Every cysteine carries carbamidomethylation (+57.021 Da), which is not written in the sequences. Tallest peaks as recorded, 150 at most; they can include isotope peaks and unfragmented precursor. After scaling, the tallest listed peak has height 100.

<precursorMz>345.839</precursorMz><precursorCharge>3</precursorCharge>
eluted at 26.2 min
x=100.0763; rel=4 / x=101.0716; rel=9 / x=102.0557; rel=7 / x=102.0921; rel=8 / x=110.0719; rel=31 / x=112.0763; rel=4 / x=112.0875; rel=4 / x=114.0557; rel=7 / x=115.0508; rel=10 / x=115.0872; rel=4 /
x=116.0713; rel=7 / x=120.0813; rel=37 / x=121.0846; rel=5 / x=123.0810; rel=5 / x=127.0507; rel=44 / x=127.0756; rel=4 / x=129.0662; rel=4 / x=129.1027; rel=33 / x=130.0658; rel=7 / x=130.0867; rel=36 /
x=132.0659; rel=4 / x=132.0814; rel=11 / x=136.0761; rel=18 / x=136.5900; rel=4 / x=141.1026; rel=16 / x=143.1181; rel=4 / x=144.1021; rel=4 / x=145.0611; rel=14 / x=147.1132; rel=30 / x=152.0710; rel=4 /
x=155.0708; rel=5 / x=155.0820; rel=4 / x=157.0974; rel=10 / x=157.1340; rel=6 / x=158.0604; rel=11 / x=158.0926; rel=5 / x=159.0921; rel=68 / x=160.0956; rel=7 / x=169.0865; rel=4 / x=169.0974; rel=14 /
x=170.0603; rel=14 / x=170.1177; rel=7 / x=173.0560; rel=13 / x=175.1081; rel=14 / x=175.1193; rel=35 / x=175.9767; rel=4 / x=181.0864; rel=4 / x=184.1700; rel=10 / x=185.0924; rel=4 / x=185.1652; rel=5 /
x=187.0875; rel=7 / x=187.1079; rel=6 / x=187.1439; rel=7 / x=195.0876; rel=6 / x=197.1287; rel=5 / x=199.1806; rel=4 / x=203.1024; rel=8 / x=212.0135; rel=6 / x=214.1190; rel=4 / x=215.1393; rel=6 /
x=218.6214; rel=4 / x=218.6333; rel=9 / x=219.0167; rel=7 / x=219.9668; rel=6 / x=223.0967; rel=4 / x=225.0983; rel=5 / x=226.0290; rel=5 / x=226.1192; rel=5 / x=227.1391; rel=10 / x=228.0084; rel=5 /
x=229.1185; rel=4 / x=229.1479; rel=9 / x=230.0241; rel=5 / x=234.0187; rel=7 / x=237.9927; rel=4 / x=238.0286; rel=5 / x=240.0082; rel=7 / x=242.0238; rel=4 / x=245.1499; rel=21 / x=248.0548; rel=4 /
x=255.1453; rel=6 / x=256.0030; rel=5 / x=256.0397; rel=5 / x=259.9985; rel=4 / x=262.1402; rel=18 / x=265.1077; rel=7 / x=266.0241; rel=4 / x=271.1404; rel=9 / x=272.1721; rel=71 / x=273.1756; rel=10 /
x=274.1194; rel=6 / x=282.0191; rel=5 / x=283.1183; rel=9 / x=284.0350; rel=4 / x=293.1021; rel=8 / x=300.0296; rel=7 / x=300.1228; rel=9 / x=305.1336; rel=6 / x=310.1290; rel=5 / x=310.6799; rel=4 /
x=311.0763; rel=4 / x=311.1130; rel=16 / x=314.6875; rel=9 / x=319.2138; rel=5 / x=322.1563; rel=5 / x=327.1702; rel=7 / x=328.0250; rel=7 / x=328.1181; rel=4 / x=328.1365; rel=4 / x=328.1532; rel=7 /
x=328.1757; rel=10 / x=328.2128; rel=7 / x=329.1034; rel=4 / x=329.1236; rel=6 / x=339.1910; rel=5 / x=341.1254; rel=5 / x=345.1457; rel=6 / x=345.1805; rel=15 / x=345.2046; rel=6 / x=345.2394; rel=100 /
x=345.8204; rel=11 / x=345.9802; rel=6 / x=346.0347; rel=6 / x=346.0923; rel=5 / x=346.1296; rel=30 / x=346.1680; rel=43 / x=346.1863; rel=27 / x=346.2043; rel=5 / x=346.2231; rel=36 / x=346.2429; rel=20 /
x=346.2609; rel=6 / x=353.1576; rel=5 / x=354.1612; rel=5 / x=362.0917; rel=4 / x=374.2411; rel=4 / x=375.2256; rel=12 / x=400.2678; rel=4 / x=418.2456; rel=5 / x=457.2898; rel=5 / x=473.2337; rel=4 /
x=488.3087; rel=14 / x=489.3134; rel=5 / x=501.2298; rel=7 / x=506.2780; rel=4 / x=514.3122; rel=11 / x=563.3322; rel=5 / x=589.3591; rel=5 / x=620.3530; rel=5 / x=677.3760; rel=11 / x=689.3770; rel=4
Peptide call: GDWYK[GG]PR
Confidence in the match: 0.99
Elemental formula: C47H66N14O13
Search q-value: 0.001
Source protein: Isoform 3 of E3 SUMO-protein ligase ZNF451 (ZNF451, Q9Y4E5-4)
Location: 533-539
Precursor neutral mass: 1034.495 Da
Interpreted peaks:
m/z 175.1193: y1
m/z 272.1721: y2
m/z 136.5900: y2 2+
m/z 514.3122: y3
m/z 677.3760: y4
m/z 339.1910: y4 2+
m/z 173.0560: b2
m/z 158.0926: y1-NH3
m/z 255.1453: y2-NH3
m/z 341.1254: b3-H2O
m/z 145.0611: a2
m/z 112.0875: immonium R-NH3
m/z 136.0761: immonium Y
m/z 159.0921: immonium W
m/z 160.0956: immonium W M+1
m/z 273.1756: y2 M+1

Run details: The sample was prepared from Homo sapiens. Protease for the digest: trypsin. Fragmentation was carried out by HCD, with Q Exactive as the instrument.